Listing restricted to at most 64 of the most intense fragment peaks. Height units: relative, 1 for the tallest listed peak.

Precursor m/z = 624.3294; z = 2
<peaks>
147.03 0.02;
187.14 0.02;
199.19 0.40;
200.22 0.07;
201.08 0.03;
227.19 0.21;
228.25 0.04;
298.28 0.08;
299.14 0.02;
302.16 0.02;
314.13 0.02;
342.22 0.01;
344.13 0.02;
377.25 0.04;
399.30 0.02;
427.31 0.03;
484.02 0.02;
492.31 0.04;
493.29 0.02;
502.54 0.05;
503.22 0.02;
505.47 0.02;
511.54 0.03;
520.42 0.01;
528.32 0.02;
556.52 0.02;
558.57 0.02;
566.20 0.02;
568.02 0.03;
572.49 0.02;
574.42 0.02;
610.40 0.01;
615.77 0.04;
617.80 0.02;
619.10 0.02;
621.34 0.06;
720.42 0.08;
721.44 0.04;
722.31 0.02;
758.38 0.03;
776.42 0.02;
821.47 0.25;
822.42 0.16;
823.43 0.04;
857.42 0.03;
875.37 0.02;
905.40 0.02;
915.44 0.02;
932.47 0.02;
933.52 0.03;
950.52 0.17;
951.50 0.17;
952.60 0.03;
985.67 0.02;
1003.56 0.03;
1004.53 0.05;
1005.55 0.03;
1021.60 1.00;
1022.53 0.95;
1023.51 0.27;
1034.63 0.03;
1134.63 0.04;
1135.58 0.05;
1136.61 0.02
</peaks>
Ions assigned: 147.03 [y1 +K], 377.25 [y3 +MV], 492.31 [y4 +D], 621.34 [y5 +E], 720.42 [y6 +V], 821.47 [y7 +T], 950.52 [y8 +E], 1021.60 [y9 +A], 511.54 [y9++], 1134.63 [y10 +I], 568.02 [y10++], 227.19 [b2 +LI], 298.28 [b3 +A], 427.31 [b4 +E], 528.32 [b5 +T], 933.52 [y8-NH3], 1003.56 [y9-H2O], 1004.53 [y9-NH3], 199.19 [a2], 493.29 [y4 13C], 721.44 [y6 13C], 822.42 [y7 13C], 1005.55 [y9-NH3 13C]
Interpretation: LIAETVEDMVK 0.99
Mods: none | Formula: C54H94N12O19S | Precursor mass error: -2.9 ppm | Matched intensity: 55% | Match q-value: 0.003 | Protein match: Mediator of RNA polymerase II transcription subunit 1 (MED1, Q15648) | Protein positions: 527-537

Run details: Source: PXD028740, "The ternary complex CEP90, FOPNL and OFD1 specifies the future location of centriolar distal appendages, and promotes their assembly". Organism(s): Homo sapiens. Recorded for this sample: strain: HEK293 Flp-In T-REx; material: centrosome-nucleus complexes; extract: streptavidin pull-down (BioID). The peptides result from digestion with trypsin. Instrument: Orbitrap Fusion, CID. The fragment scans are low resolution (about ±0.5 m/z).